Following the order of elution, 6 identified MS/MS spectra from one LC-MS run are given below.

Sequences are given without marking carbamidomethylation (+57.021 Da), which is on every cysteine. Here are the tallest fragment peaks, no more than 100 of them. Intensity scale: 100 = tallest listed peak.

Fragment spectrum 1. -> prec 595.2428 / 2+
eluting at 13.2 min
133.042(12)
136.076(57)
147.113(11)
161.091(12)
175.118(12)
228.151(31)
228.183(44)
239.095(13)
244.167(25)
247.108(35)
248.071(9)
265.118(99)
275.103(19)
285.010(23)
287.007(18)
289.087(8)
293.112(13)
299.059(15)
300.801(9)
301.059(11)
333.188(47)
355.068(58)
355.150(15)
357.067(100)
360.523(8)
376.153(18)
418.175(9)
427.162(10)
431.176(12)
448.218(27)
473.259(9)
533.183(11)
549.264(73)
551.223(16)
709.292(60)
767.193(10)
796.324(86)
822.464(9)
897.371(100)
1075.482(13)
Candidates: {"EYTSCTDTGR": "secure"}
Calculated mass: 1188.4717 Da
Cleavages seen: 7 of 9
Fragment matches:
- imm. C(cam), 133.042
- imm. Y, 136.076
- y1, 175.118
- int SC, 248.071
- a2, 265.118
- b2-H2O, 275.103
- b2, 293.112
- y3, 333.188
- y6²⁺, 355.150
- b3-H2O, 376.153
- y4, 448.218
- y5, 549.264
- y6, 709.292
- y7, 796.324
- y8, 897.371

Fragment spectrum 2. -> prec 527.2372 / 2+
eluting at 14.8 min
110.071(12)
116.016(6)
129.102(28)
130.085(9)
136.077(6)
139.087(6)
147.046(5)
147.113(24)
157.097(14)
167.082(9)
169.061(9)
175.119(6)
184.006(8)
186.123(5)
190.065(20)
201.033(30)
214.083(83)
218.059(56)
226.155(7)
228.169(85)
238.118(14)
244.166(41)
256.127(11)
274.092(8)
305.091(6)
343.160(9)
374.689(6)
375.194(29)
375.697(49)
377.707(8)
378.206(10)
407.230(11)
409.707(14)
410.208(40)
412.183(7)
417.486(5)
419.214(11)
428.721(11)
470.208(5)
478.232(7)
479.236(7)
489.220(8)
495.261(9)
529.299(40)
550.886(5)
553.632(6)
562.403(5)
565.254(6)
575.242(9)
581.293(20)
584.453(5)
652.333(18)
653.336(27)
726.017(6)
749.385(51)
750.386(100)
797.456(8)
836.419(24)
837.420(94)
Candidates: {"GCSPASSYPK": "secure"}
Calculated mass: 1052.4597 Da
Cleavages seen: 7 of 9
Protein match: LY6/PLAUR domain containing 4 (LYPD4, A0A9L0TMG4)
Fragment matches:
- y1-H2O, 129.102
- y1-NH3, 130.085
- imm. Y, 136.077
- y1, 147.113
- a2, 190.065
- b2, 218.059
- y2-H2O, 226.155
- int SPA-H2O, 238.118
- y2, 244.166
- int SPA, 256.127
- b3, 305.091
- int SPAS, 343.160
- y7²⁺, 375.194
- y3, 407.230
- y8-H2O²⁺, 409.707
- y5, 581.293
- y6, 652.333
- y7, 749.385
- y8, 836.419

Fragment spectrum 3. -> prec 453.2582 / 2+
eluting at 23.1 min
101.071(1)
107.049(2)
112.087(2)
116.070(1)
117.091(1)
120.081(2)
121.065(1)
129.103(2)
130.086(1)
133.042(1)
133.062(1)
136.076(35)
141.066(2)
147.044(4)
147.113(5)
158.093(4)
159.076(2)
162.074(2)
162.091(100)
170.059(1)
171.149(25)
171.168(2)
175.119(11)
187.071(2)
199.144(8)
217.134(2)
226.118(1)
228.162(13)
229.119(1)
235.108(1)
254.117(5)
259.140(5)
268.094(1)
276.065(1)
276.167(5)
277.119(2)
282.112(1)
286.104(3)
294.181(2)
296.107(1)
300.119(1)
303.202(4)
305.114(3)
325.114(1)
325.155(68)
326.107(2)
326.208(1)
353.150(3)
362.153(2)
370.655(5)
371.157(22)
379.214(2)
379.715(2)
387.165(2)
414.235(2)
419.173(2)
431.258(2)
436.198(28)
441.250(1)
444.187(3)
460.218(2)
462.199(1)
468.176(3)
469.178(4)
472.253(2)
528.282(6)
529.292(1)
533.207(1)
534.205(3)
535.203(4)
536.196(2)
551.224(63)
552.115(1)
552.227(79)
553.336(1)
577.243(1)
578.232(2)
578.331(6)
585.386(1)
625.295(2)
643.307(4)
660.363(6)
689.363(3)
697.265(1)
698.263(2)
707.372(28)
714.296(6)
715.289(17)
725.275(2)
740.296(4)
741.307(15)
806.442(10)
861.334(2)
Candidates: {"VVEFQGVK": "probable"}
Calculated mass: 904.5018 Da
Cleavages seen: 6 of 7
Protein match: Legumain (LGMN, F6QSX9)
Fragment matches:
- imm. Q, 101.071
- imm. F, 120.081
- y1-H2O, 129.103
- y1-NH3, 130.086
- y1, 147.113
- a2, 171.149
- b2, 199.144
- y3, 303.202
- y4-NH3, 414.235
- y4, 431.258
- y5, 578.331
- b6-NH3, 643.307
- y6-H2O, 689.363
- y6, 707.372
- y7, 806.442

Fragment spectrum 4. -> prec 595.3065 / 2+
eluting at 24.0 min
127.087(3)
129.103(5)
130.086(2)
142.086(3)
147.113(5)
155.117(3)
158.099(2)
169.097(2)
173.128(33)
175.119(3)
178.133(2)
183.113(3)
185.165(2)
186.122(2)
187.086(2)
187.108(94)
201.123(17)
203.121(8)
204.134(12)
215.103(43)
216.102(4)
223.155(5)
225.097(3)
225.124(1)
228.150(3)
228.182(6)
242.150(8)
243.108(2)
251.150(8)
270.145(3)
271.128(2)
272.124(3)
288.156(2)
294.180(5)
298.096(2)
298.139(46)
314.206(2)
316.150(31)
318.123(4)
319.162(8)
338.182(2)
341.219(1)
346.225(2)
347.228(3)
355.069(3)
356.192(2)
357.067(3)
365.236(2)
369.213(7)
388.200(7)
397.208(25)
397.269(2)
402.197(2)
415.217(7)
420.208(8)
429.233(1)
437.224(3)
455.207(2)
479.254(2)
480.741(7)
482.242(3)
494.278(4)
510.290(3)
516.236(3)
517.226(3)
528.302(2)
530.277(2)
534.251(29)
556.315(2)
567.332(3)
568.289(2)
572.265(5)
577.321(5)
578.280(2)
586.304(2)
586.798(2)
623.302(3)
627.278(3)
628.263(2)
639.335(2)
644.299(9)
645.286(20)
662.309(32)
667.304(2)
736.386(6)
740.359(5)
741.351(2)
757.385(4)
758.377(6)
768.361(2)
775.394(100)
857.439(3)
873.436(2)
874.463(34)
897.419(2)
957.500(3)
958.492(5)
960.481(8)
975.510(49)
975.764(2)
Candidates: {"DVTVLQNTDGK": "secure"}
Calculated mass: 1188.5986 Da
Cleavages seen: 9 of 10
Protein match: Lactotransferrin (LTF, O77811)
Fragment matches:
- y1-H2O, 129.103
- y1-NH3, 130.086
- y1, 147.113
- int VT-CO, 173.128
- int VT-H2O, 183.113
- y2-H2O, 186.122
- a2, 187.108
- int VT, 201.123
- y2, 204.134
- b2, 215.103
- int LQ, 242.150
- int QN, 243.108
- a3, 288.156
- b3-H2O, 298.139
- int TVL, 314.206
- b3, 316.150
- y3, 319.162
- int VLQ, 341.219
- int LQN, 356.192
- y7²⁺, 388.200
- b4-H2O, 397.208
- y4-H2O, 402.197
- b4, 415.217
- y4, 420.208
- y9-H2O²⁺, 479.254
- b5-H2O, 510.290
- y5-H2O, 516.236
- y5-NH3, 517.226
- b5, 528.302
- y5, 534.251
- precursor-H2O²⁺, 586.304
- precursor-NH3²⁺, 586.798
- b6-NH3, 639.335
- y6-H2O, 644.299
- y6-NH3, 645.286
- y6, 662.309
- y7-H2O, 757.385
- y7, 775.394
- y8-NH3, 857.439
- y8, 874.463
- y9-H2O, 957.500
- y9-NH3, 958.492
- y9, 975.510

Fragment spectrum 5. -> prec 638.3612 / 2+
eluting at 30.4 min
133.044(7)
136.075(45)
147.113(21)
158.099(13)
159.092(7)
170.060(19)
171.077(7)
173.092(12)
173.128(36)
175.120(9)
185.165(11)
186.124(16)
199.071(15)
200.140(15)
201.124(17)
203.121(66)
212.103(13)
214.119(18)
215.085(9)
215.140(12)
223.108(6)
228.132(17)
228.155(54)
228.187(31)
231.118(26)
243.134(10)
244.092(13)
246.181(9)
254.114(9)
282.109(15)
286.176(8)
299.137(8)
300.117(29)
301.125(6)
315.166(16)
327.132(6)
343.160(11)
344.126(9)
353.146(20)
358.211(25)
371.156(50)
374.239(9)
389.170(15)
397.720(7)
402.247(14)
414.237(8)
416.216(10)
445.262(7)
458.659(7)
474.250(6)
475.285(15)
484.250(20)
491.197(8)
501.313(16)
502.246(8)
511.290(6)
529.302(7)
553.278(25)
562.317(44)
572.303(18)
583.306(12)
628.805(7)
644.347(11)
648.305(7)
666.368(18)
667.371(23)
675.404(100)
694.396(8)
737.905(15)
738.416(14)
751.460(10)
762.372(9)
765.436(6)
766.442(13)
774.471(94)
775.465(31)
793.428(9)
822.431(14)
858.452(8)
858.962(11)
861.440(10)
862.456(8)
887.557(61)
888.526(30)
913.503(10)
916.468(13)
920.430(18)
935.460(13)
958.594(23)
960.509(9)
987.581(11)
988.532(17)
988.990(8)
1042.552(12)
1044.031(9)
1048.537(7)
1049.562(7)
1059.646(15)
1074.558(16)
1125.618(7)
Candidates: {"ESTALVISTGAVK": "secure"}
Calculated mass: 1274.7082 Da
Cleavages seen: 10 of 12
Protein match: Maestro heat like repeat family member 2B (MROH2B, F7AX38)
Fragment matches:
- y1, 147.113
- b2-H2O, 199.071
- y2, 246.181
- int TAL, 286.176
- b3-H2O, 300.117
- b4-H2O, 371.156
- y4, 374.239
- b4, 389.170
- y5, 475.285
- b5, 502.246
- y6, 562.317
- b6-H2O, 583.306
- y7, 675.404
- y8, 774.471
- y9, 887.557
- y10, 958.594
- y11, 1059.646

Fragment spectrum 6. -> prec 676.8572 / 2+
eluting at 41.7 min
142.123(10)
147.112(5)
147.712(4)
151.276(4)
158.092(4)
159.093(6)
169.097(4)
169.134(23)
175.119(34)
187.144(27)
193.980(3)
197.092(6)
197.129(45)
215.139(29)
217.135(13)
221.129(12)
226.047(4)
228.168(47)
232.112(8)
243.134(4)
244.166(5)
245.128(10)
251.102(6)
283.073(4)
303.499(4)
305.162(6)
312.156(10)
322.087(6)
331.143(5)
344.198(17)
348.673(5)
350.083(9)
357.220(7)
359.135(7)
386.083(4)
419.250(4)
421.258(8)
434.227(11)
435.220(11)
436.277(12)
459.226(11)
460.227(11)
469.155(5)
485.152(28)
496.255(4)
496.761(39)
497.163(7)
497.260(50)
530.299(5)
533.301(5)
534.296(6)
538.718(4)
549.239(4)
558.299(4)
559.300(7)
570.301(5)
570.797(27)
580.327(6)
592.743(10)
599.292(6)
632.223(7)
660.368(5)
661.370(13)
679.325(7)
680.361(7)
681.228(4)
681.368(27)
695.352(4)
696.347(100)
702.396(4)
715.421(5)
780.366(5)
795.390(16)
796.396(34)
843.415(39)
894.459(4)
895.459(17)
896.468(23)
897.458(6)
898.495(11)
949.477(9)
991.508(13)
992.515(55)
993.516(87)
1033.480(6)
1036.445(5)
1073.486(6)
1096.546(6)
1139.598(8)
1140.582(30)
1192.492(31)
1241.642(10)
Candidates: {"ITFPVDFVTADK": "probable"}
Calculated mass: 1351.7024 Da
Cleavages seen: 8 of 11
Protein match: Phosphoglycerate kinase 2 (PGK2, Q8MIF7)
Fragment matches:
- y1, 147.112
- a2, 187.144
- b2-H2O, 197.129
- b2, 215.139
- b3-H2O, 344.198
- y4, 434.227
- y9²⁺, 496.255
- y5, 533.301
- y6, 680.361
- y7, 795.390
- y8, 894.459
- y9, 991.508

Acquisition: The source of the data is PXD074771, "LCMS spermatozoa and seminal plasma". Material from Equus caballus was analysed. The proteins were cleaved with trypsin. Fragmentation: HCD; instrument: Q Exactive HF.